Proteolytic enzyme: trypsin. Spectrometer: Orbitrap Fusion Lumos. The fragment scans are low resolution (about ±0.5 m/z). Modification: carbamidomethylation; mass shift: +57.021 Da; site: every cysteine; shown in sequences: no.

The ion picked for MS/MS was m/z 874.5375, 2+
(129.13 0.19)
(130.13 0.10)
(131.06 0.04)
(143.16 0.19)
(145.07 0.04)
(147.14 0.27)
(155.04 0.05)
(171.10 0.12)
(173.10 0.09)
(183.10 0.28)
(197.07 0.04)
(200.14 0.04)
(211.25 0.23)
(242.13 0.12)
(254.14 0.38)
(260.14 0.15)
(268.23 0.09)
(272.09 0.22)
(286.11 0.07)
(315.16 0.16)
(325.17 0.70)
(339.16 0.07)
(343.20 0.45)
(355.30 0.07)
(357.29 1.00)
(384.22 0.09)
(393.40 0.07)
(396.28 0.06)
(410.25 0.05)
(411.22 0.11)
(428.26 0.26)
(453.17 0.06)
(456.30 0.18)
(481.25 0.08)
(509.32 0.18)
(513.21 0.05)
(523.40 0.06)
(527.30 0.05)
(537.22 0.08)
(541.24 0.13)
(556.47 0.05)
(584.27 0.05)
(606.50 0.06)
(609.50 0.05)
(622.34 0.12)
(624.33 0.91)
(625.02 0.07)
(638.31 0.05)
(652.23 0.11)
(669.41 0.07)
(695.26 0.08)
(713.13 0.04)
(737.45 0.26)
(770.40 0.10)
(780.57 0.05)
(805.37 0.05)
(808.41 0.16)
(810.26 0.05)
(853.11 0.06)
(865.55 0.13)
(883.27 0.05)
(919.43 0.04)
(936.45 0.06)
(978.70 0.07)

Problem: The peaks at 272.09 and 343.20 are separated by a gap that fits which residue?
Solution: Measured gap 71.11 versus residue mass 71.04: a match to alanine (A).

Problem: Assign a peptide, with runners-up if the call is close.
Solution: GITALQADIKLPGIPIK
Match probability: 99%

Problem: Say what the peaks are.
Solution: 357.29 y3, 624.33 y6, 325.17 b4-18, 343.20 b4, 254.14 b3-18, 147.14 y1, 428.26 a5, 737.45 y7, 272.09 b3, 129.13 y1-18, 143.16 a2, 509.32 y5-18, 456.30 b5, 315.16 a4, 260.14 y2, 171.10 b2, 242.13 y2-18, 770.40 b8, 978.70 y9, 339.16 y3-18, 638.31 b7-17, 527.30 y5, 584.27 b6, 556.47 a6

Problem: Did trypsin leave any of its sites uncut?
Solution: No cut occurred after K10, so the count is 1.